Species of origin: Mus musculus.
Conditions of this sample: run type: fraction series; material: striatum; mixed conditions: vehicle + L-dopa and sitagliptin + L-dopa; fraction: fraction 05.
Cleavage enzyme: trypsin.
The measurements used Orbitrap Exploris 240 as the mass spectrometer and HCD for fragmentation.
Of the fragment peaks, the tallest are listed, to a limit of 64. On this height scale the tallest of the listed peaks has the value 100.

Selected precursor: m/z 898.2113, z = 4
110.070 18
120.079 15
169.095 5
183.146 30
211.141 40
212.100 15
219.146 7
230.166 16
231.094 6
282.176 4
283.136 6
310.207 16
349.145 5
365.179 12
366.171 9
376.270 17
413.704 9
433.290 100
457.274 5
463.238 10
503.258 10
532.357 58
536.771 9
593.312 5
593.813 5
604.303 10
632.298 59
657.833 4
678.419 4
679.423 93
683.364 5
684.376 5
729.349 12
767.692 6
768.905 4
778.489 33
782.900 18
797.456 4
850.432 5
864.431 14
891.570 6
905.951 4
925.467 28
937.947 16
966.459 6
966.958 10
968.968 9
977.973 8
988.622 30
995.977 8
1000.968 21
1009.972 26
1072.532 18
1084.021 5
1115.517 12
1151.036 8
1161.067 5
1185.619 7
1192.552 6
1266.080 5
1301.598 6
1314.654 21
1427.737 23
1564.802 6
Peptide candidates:
#1 [TMT6plex]-GSEEPPVFLEIHYM[Oxidation]GSPNATEAPLVFVGK[TMT6plex] (confident, 99%)
Modified residues: a TMT 6/10/11-plex tag on the N-terminus, oxidation on M14 and a TMT 6/10/11-plex tag on K29; Calculated monoisotopic mass: 3588.8580 Da; Share of listed intensity explained: 86%; Bonds covered: 23 of 28; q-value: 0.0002; Protein match: Cytosol aminopeptidase (Lap3, Q9CPY7); Position in protein: 254-282; Neutral mass: 3588.816 Da
Ions assigned:
110.070 18 immonium H
120.079 15 immonium F
169.095 5 int AP
183.146 30 int PL-CO
211.141 40 int PL
212.100 15 int PN
219.146 7 unassigned
230.166 16 cleaved tag
231.094 6 int TE
282.176 4 int APL
283.136 6 int PNA
310.207 16 int PLV
349.145 5 unassigned
365.179 12 unassigned
366.171 9 unassigned
376.270 17 y1+
413.704 9 unassigned
433.290 100 y2+
457.274 5 int PVFL
463.238 10 unassigned
503.258 10 b3+
532.357 58 y3+
536.771 9 unassigned
593.312 5 unassigned
593.813 5 unassigned
604.303 10 a4+
632.298 59 b4+
657.833 4 unassigned
678.419 4 unassigned
679.423 93 y4+
683.364 5 int PPVFLE
684.376 5 unassigned
729.349 12 b5+
767.692 6 unassigned
768.905 4 unassigned
778.489 33 y5+
782.900 18 b12++
797.456 4 unassigned
850.432 5 unassigned
864.431 14 b13++
891.570 6 y6+
905.951 4 unassigned
925.467 28 b7+
937.947 16 b14++
966.459 6 b15++
966.958 10 b15++ M+1
968.968 9 unassigned
977.973 8 unassigned
988.622 30 y7+
995.977 8 unassigned
1000.968 21 b16-H2O++
1009.972 26 b16++
1072.532 18 b8+
1084.021 5 unassigned
1115.517 12 b18++
1151.036 8 b19++
1161.067 5 unassigned
1185.619 7 b9+
1192.552 6 b20-H2O++
1266.080 5 b21++
1301.598 6 b22++
1314.654 21 b10+
1427.737 23 b11+
1564.802 6 b12+